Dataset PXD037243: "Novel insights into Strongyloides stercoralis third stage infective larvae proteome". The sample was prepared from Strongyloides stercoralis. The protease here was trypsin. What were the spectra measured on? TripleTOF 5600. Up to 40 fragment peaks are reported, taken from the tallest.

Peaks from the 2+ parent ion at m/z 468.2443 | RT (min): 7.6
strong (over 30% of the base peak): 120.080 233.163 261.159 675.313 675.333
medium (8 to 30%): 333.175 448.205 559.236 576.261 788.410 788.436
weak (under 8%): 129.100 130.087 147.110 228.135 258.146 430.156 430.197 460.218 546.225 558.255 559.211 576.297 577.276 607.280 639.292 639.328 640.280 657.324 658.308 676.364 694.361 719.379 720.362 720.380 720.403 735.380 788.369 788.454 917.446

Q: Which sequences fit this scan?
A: FLVQDGEK
Estimated probability: 0.99

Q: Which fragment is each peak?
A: 147.11: y1 +K | 333.18: y3 +GE | 448.21: y4 +D | 576.26: y5 +Q | 675.33: y6 +V | 788.41: y7 +L | 261.16: b2 +FL | 130.09: y1-NH3 | 258.15: y2-H2O | 430.20: y4-H2O | 558.26: y5-H2O | 559.24: y5-NH3 | 657.32: y6-H2O | 658.31: y6-NH3 | 233.16: a2 | 228.14: VQ internal | 430.16: QDGE internal | 120.08: imm(F)